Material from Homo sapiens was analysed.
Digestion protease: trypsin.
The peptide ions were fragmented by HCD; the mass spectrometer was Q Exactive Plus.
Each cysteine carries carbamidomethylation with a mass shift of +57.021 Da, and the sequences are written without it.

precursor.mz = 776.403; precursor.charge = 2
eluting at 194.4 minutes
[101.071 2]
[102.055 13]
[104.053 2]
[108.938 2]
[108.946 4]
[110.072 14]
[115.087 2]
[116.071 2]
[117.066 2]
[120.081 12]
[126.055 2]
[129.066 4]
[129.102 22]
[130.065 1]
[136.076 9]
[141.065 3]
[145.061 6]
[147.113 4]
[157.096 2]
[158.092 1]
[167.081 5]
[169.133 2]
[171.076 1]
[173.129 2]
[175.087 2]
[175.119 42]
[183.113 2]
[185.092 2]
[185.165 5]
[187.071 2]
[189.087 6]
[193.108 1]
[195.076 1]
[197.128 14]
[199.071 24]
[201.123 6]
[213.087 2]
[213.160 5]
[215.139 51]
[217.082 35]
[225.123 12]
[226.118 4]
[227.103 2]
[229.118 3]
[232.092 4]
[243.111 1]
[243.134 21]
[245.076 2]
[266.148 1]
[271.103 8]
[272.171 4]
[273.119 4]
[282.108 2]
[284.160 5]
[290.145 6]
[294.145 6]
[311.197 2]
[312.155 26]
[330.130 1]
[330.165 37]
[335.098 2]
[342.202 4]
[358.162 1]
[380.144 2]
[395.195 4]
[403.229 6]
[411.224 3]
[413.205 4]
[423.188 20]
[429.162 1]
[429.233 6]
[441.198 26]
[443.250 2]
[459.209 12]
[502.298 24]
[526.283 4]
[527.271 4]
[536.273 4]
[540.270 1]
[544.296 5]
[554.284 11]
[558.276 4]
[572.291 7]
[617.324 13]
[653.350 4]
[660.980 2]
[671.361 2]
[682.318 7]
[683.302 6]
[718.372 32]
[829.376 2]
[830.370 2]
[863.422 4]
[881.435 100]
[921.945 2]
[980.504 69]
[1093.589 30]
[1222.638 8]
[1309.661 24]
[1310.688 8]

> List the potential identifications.
1. ELSELVYTDVLDR (99%)

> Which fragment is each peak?
* 102.06 = a1
* 136.08 = Y immonium
* 158.09 = y1-NH3
* 173.13 = internal LS-CO
* 175.12 = y1
* 183.11 = internal LS-H2O
* 185.17 = internal LV-CO
* 189.09 = internal SE-CO
* 199.07 = internal SE-H2O
* 201.12 = internal LS
* 213.16 = internal LV
* 215.14 = a2
* 217.08 = internal SE
* 225.12 = b2-H2O
* 229.12 = internal LD
* 243.13 = b2
* 273.12 = y2-NH3
* 290.15 = y2
* 312.16 = b3-H2O
* 330.17 = b3
* 342.20 = internal ELV
* 380.14 = internal YTD
* 403.23 = y3
* 429.23 = internal SELV
* 441.20 = b4-H2O
* 443.25 = internal LSEL
* 459.21 = b4
* 502.30 = y4
* 544.30 = a5
* 554.28 = b5-H2O
* 572.29 = b5
* 617.32 = y5
* 653.35 = b6-H2O
* 671.36 = b6
* 718.37 = y6
* 863.42 = y7-H2O
* 881.44 = y7
* 980.50 = y8
* 1093.59 = y9
* 1222.64 = y10
* 1309.66 = y11

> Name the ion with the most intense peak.
Peak m/z 881.435 -> y7: the last 7 residues (YTDVLDR), charge 1+.